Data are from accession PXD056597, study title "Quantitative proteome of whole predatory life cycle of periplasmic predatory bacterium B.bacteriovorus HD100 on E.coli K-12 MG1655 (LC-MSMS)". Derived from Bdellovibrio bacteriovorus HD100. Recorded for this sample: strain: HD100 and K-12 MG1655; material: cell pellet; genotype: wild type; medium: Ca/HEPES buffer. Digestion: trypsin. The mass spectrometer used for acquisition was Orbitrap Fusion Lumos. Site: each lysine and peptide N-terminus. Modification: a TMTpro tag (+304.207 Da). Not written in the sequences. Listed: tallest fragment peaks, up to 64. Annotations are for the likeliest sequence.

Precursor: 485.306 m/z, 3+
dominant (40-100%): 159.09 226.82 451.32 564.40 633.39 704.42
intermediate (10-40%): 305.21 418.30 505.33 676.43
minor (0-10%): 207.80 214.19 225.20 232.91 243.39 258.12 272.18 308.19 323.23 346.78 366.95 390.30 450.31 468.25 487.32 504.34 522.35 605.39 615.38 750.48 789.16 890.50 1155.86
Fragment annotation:
  451.32 y1+ +K
  564.40 y2+ +L
  750.48 y3+ +W
  418.30 b1+ +I
  505.33 b2+ +S
  633.39 b3+ +Q
  704.42 b4+ +A
  890.50 b5+ +W
  487.32 b2-H2O+
  615.38 b3-H2O+
  390.30 a1+
  605.39 a3+
  676.43 a4+
  258.12 int AW
  159.09 imm(W)
  305.21 tag ion
Call: ISQAWLK [0.99]
Intensity explained: 69%
Bond coverage: 6 of 6
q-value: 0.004
Protein match: tRNA 2-selenouridine synthase (selU, Q6MK43)
Protein positions: 107-113
Taxon: Bdellovibrio bacteriovorus
Measured neutral mass: 1452.896 Da